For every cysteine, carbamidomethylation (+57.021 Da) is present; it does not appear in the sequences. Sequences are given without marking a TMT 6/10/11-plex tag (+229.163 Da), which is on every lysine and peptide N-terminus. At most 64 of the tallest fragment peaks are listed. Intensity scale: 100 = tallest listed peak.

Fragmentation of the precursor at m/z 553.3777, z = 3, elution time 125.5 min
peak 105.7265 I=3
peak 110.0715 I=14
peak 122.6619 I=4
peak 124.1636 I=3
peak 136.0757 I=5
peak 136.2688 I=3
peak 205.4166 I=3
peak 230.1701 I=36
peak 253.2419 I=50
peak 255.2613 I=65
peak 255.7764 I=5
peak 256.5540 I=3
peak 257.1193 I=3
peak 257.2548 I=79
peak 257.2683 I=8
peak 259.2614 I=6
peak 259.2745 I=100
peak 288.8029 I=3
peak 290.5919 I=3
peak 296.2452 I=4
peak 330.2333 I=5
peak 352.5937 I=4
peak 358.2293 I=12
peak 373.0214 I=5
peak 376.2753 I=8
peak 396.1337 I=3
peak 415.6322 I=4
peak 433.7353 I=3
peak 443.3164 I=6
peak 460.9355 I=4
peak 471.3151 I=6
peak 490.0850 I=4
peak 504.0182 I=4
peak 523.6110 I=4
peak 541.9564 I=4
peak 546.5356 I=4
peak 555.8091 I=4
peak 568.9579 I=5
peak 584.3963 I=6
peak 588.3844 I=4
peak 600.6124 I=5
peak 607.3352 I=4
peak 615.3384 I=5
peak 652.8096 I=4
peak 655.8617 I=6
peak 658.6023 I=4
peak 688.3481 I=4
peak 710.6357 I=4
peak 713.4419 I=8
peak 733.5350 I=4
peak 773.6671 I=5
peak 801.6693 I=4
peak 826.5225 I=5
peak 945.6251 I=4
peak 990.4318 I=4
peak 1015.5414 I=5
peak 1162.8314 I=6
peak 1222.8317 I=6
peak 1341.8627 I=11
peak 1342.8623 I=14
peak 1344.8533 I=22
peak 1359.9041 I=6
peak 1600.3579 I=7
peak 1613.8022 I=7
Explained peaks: {"376.2753": "y(1) +K", "733.5350": "y(2) +K", "358.2293": "b(1) +Q", "471.3151": "b(2) +L", "584.3963": "b(3) +L", "713.4419": "b(4) +E", "826.5225": "b(5) +I", "330.2333": "a(1)", "443.3164": "a(2)", "230.1701": "tag ion"}
Plausible peptides:
  QLLEIVKK	0.90
PTMs: only the fixed ones; Elemental formula: C69[13C]12H143N14[15N]3O18; Error: +0.1 ppm; Matched intensity: 15%; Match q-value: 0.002; Source protein: S-adenosylmethionine synthase (MGAL_10B001377, A0A8B6BFG4); Protein's organism: Mytilus galloprovincialis; Measured neutral mass: 1657.111 Da

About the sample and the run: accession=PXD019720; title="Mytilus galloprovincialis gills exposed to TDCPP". Taxon: Mytilus galloprovincialis. The enzyme used for digestion was trypsin. Analysis was carried out on LTQ Orbitrap Elite.